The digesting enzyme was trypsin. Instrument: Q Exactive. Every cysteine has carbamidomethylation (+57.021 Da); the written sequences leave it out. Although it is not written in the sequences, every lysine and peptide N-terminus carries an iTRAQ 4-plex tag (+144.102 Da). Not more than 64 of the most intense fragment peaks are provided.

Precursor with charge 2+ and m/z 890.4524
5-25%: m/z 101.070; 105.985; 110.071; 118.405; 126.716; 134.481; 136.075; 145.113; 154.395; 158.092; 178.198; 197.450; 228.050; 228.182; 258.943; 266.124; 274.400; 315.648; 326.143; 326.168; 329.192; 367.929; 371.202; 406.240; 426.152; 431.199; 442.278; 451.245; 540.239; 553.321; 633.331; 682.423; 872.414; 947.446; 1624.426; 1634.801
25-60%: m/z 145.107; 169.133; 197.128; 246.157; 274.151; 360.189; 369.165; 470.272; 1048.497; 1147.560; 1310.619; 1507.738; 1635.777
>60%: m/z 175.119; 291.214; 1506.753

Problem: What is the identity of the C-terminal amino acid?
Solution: R (arginine).

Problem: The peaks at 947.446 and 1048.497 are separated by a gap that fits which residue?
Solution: Here the gap is 101.051, a match for threonine (T) with its residue mass of 101.048.

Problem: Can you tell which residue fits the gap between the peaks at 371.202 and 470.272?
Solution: Observed 99.070, residue mass 99.068, matched to valine (V).

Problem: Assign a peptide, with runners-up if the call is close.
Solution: EPVYVTSFCHQLR [high, 99%]

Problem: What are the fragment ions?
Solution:
mz,ion
101.070,Q immonium
110.071,H immonium
136.075,Y immonium
145.107,intact tag
158.092,y1-NH3+
169.133,internal PV-CO
175.119,y1+
197.128,internal PV
246.157,a1+
266.124,internal HQ
274.151,b1+
360.189,internal PVY
371.202,b2+
426.152,internal CHQ
442.278,a3+
470.272,b3+
553.321,y4+
633.331,b4+
947.446,y7+
1048.497,y8+
1147.560,y9+
1310.619,y10+
1506.753,y12+

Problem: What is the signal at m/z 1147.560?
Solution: What appears at m/z 1147.560 is y9+, namely the last 9 residues (VTSFCHQLR), charge 1+.

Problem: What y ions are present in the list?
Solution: y1, y4, y7, y8, y9, y10 and y12.

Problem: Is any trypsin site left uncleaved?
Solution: Zero missed sites.

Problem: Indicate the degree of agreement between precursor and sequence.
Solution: With a calculated m/z of 890.4521, the error comes to +0.4 ppm.